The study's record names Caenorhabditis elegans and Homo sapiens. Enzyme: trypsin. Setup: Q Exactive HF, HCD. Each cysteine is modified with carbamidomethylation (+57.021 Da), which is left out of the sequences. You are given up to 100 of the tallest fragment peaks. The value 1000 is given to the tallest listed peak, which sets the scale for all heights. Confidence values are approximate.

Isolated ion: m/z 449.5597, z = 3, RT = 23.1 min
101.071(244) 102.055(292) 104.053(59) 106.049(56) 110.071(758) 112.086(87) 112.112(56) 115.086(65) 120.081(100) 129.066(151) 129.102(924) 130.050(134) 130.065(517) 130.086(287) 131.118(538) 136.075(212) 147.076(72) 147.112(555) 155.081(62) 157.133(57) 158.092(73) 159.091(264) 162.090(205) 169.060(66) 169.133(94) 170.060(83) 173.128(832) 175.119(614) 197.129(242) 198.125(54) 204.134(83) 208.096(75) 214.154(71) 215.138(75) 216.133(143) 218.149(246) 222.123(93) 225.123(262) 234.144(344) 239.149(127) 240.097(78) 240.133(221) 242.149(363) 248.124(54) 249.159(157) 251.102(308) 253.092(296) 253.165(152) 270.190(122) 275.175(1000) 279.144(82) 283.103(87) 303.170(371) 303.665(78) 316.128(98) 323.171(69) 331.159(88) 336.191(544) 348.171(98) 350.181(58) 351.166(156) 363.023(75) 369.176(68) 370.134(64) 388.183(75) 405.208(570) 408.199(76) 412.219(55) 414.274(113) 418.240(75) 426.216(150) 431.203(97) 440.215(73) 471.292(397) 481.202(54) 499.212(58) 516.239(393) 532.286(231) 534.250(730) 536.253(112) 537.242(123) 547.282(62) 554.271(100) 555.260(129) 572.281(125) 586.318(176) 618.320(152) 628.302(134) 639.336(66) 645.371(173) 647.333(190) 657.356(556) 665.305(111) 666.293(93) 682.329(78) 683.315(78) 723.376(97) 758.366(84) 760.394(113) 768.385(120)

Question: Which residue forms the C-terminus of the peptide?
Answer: Lysine (K).

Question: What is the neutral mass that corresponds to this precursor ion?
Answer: 1345.657 Da, which is the difference m/z − 1.00728 multiplied by 3.

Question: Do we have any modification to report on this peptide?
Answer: The answer is no.

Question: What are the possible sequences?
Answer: QKWEQIEGNSK
Match probability: 99%

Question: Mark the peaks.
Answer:
147.112	y1
234.144	y2
405.208	y4
534.250	y5
647.333	y6
222.123	b3 2+
572.281	b4
129.102	y1-H2O
130.086	y1-NH3
216.133	y2-H2O
331.159	y3-NH3
388.183	y4-NH3
516.239	y5-H2O
758.366	y7-NH3
537.242	y9-NH3 2+
239.149	b2-H2O
240.133	b2-NH3
120.081	b2-H2O 2+
426.216	b3-NH3
554.271	b4-H2O
555.260	b4-NH3
682.329	b5-H2O
683.315	b5-NH3
101.071	a1
102.055	imm E
159.091	imm W

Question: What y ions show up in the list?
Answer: y1, y2, y4, y5 and y6.

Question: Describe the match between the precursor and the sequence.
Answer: -4.0 ppm, based on a calculated m/z of 449.5615.

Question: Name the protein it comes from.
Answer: Polypeptide N-acetylgalactosaminyltransferase 2 (GALNT2, Q10471, Homo sapiens), residues 520 to 530.